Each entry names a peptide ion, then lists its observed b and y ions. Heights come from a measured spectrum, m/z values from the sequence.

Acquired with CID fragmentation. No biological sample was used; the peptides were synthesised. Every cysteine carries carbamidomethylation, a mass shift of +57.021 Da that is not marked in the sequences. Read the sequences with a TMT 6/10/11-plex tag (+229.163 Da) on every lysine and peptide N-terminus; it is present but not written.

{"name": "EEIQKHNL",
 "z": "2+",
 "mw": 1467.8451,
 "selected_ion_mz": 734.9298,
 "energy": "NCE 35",
 "data": [[359.213,11,"b1"],[383.204,6,"y3"],[488.255,19,"b2"],[543.832,20,"b5^2"],[555.827,2,"y7^2"],[601.339,12,"b3"],[612.361,57,"b6^2"],[669.383,100,"b7^2"],[729.398,6,"b4"],[740.462,4,"y4"],[868.520,12,"y5"],[981.604,15,"y6"],[1086.656,12,"b5"],[1110.647,10,"y7"],[1223.715,1,"b6"]]}

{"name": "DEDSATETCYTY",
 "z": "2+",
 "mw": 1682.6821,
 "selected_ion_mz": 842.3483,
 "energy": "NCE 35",
 "data": [[283.129,10,"y2"],[345.197,14,"b1"],[446.192,10,"y3"],[474.240,6,"b2"],[589.267,14,"b3"],[606.223,18,"y4"],[676.299,14,"b4"],[707.271,53,"y5"],[747.336,47,"b5"],[848.383,14,"b6"],[937.361,24,"y7"],[977.426,100,"b7"],[1008.398,6,"y8"],[1078.474,49,"b8"],[1095.430,6,"y9"],[1210.457,4,"y10"],[1238.504,39,"b9"],[1339.500,4,"y11"],[1401.568,43,"b10"]]}

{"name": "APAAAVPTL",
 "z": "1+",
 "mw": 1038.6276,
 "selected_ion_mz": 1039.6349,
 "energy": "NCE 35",
 "data": [[301.207,2,"b1"],[469.297,4,"b3"],[540.334,14,"b4"],[611.371,48,"b5"],[710.440,100,"b6"],[739.435,6,"y8"],[908.540,5,"b8"]]}

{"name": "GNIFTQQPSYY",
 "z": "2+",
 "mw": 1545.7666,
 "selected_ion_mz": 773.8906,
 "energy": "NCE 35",
 "data": [[345.145,6,"y2"],[514.319,6,"b3"],[529.229,65,"y4"],[657.288,19,"y5"],[661.387,12,"b4"],[762.435,4,"b5"],[785.346,2,"y6"],[886.394,6,"y7"],[890.493,29,"b6"],[1018.552,100,"b7"],[1033.463,4,"y8"],[1202.637,5,"b9"]]}

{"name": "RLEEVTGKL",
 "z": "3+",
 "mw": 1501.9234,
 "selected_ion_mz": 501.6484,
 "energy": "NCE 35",
 "data": [[193.639,6,"b1^2"],[250.181,3,"b2^2"],[314.703,35,"b3^2"],[324.218,5,"y4^2"],[379.224,100,"b4^2"],[386.271,4,"b1"],[428.758,34,"b5^2"],[438.274,3,"y6^2"],[479.282,31,"b6^2"],[489.360,19,"y2"],[507.793,4,"b7^2"],[546.381,57,"y3"],[628.398,8,"b3"],[647.429,61,"y4"],[686.422,6,"b8^2"],[746.497,27,"y5"],[757.441,7,"b4"],[856.509,6,"b5"],[875.540,10,"y6"],[1004.583,1,"y7"],[1014.578,1,"b7"]]}

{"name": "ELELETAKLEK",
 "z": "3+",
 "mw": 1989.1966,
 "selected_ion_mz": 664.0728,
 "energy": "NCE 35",
 "data": [[359.213,50,"b1"],[376.276,46,"y1"],[472.297,21,"b2"],[488.334,46,"y4^2"],[505.318,33,"y2"],[523.852,33,"y5^2"],[574.376,100,"y6^2"],[601.339,62,"b3"],[618.402,54,"y3"],[638.897,33,"y7^2"],[686.908,88,"b8^2"],[695.440,96,"y8^2"],[714.424,29,"b4"],[743.450,50,"b9^2"],[759.961,42,"y9^2"],[807.971,54,"b10^2"],[816.503,62,"y10^2"],[843.466,58,"b5"],[944.514,12,"b6"],[975.660,8,"y4"],[1015.551,12,"b7"],[1046.697,4,"y5"]]}

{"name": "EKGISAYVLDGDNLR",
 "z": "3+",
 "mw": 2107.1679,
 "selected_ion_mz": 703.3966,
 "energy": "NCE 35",
 "data": [[288.203,13,"y2"],[345.164,2,"y6^2"],[359.213,4,"b1"],[387.250,6,"b3^2"],[401.706,3,"y7^2"],[402.246,27,"y3"],[443.792,10,"b4^2"],[487.308,12,"b5^2"],[517.273,3,"y4"],[522.826,31,"b6^2"],[568.291,1,"y10^2"],[574.294,43,"y5"],[604.358,67,"b7^2"],[653.892,100,"b8^2"],[668.349,5,"y12^2"],[689.321,22,"y6"],[696.859,12,"y13^2"],[710.434,15,"b9^2"],[716.471,1,"b2"],[767.948,76,"b10^2"],[773.492,2,"b3"],[796.458,3,"b11^2"],[802.405,19,"y7"],[853.972,42,"b12^2"],[875.488,3,"y14^2"],[886.576,4,"b4"],[901.474,15,"y8"],[910.993,22,"b13^2"],[967.535,17,"b14^2"],[973.608,1,"b5"],[1044.645,3,"b6"],[1064.537,4,"y9"],[1135.574,3,"y10"],[1207.709,3,"b7"],[1222.606,3,"y11"],[1306.777,2,"b8"]]}

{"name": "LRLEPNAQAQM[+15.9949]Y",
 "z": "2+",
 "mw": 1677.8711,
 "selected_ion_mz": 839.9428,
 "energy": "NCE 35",
 "data": [[329.117,13,"y2"],[499.355,7,"b2"],[576.340,27,"b8^2"],[611.859,13,"b9^2"],[612.439,27,"b3"],[675.888,100,"b10^2"],[727.308,13,"y6"],[741.482,93,"b4"],[749.406,60,"b11^2"],[938.404,40,"y8"],[952.578,13,"b6"],[1023.615,27,"b7"],[1151.673,47,"b8"],[1222.711,40,"b9"],[1350.769,27,"b10"]]}